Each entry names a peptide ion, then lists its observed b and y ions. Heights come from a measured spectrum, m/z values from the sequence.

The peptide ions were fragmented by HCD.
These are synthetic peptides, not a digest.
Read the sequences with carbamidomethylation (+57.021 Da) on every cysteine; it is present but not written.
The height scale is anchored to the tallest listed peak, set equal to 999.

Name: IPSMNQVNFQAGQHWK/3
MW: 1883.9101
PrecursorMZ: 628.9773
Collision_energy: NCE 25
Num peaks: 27
147.113 97 y1
211.144 193 b2
328.169 32 y5^2
333.192 193 y2
363.688 129 y6^2
427.717 64 y7^2
470.251 64 y3
501.251 226 y8^2
543.260 64 b5
558.273 161 y9^2
607.807 64 y10^2
655.331 451 y5
671.318 354 b6
671.836 64 y11^2
726.368 773 y6
728.858 193 y12^2
770.387 226 b7
776.870 193 b14^2
794.378 129 y13^2
837.894 902 y14^2
854.427 258 y7
869.910 97 b15^2
884.429 451 b8
886.420 999 y15^2
1001.495 193 y8
1031.498 97 b9
1115.538 161 y9

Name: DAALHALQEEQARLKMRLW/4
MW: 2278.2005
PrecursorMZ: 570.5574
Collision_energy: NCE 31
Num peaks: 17
187.071 340 b2
205.097 310 y1
258.108 100 b3
318.181 80 y2
537.324 80 y8^2
579.289 160 b6
601.353 210 y9^2
637.012 659 y15^3
665.874 430 y10^2
674.707 230 y16^3
692.373 270 b7
698.386 999 y17^3
722.065 170 y18^3
730.396 589 y11^2
794.425 290 y12^2
850.967 200 y13^2
886.485 400 y14^2

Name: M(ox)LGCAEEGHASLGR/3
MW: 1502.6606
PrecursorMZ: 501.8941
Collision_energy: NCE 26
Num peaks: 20
175.119 20 y1
232.140 30 y2
261.127 140 b2
318.148 30 b3
320.680 40 y6^2
345.224 20 y3
349.191 70 y7^2
413.712 60 y8^2
432.257 80 y4
478.233 150 y9^2
503.294 140 y5
513.752 170 y10^2
593.767 170 y11^2
622.278 999 y12^2
640.353 30 y6
678.820 150 y13^2
697.374 70 y7
826.417 50 y8
955.459 30 y9
1026.496 30 y10

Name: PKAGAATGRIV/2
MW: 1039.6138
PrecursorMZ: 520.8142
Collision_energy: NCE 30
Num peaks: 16
226.155 390 b2
297.192 140 b3
354.214 20 b4
405.733 30 b9^2
425.251 50 b5
444.293 40 y4
462.275 60 b10^2
472.288 360 y10^2
496.288 30 b6
545.341 80 y5
597.336 20 b7
616.378 150 y6
687.415 70 y7
744.436 310 y8
815.473 999 y9
943.568 60 y10

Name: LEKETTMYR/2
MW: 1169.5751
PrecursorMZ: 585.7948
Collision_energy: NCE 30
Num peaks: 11
175.119 270 y1
243.134 90 b2
338.182 90 y2
371.229 170 b3
469.223 110 y3
500.271 80 b4
570.270 290 y4
601.319 40 b5
671.318 699 y5
800.361 999 y6
833.407 80 b7

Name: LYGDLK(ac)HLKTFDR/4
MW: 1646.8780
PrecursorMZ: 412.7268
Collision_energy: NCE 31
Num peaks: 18
175.119 509 y1
290.146 110 y2
333.682 70 y5^2
390.224 20 y6^2
400.568 120 y9^3
437.214 240 y3
438.910 40 y10^3
457.917 160 y11^3
458.754 500 y7^2
538.262 669 y4
543.806 759 y8^2
600.348 529 y9^2
657.862 210 y10^2
666.357 569 y5
686.373 999 y11^2
779.441 539 y6
916.500 440 y7
1086.605 30 y8

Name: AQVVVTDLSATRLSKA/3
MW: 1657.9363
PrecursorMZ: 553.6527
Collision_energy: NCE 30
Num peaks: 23
200.103 749 b2
218.150 90 y2
299.171 470 b3
305.182 50 y3
398.240 150 b4
417.246 30 y8^2
418.266 30 y4
473.788 110 y9^2
497.308 20 b5
531.301 140 y10^2
574.367 90 y5
581.825 619 y11^2
631.359 819 y12^2
675.415 70 y6
680.893 999 y13^2
721.404 20 b14^2
730.428 230 y14^2
746.452 130 y7
833.484 270 y8
946.568 80 y9
1061.595 90 y10
1162.643 170 y11
1261.711 30 y12

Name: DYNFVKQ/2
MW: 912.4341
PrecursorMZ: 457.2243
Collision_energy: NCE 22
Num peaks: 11
147.076 230 y1
275.171 370 y2
279.098 390 b2
318.179 50 y5^2
374.240 230 y3
393.140 190 b3
399.711 50 y6^2
521.308 390 y4
540.209 180 b4
635.351 999 y5
639.277 140 b5

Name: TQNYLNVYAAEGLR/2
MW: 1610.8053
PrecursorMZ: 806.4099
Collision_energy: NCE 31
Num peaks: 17
175.119 60 y1
230.114 669 b2
344.156 330 b3
345.224 160 y3
474.267 60 y4
507.220 210 b4
545.304 150 y5
616.341 270 y6
620.304 50 b5
734.347 20 b6
779.405 859 y7
833.415 20 b7
878.473 330 y8
992.516 999 y9
1105.600 719 y10
1268.663 280 y11
1382.706 490 y12

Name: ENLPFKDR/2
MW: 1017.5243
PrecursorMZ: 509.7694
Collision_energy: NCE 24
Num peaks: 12
175.119 120 y1
244.093 539 b2
290.146 50 y2
331.685 220 y5^2
357.177 160 b3
388.227 170 y6^2
418.241 40 y3
445.248 140 y7^2
565.309 70 y4
662.362 999 y5
775.446 80 y6
844.420 50 b7

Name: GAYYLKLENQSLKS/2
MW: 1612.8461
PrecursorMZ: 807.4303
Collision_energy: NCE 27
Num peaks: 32
129.066 30 b2
234.145 999 y2
292.129 939 b3
347.229 170 y3
434.261 230 y4
455.193 599 b4
523.796 80 y9^2
526.774 30 b9^2
562.320 70 y5
568.277 410 b5
580.338 140 y10^2
590.803 90 b10^2
634.320 130 b11^2
661.869 330 y11^2
676.362 250 y6
690.862 30 b12^2
696.372 70 b6
743.401 300 y12^2
754.909 40 b13^2
778.920 40 y13^2
805.405 350 y7
809.456 300 b7
918.489 519 y8
938.498 200 b8
1046.584 549 y9
1052.541 70 b9
1159.668 280 y10
1180.600 90 b10
1267.632 140 b11
1322.731 100 y11
1380.716 350 b12
1485.795 10 y12

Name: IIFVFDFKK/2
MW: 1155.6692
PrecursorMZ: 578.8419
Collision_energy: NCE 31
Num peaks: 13
147.113 120 y1
227.175 460 b2
275.208 90 y2
374.244 160 b3
392.224 40 y6^2
422.276 340 y3
465.758 90 y7^2
522.300 60 y8^2
537.303 160 y4
684.372 370 y5
783.440 270 y6
930.508 999 y7
1043.592 70 y8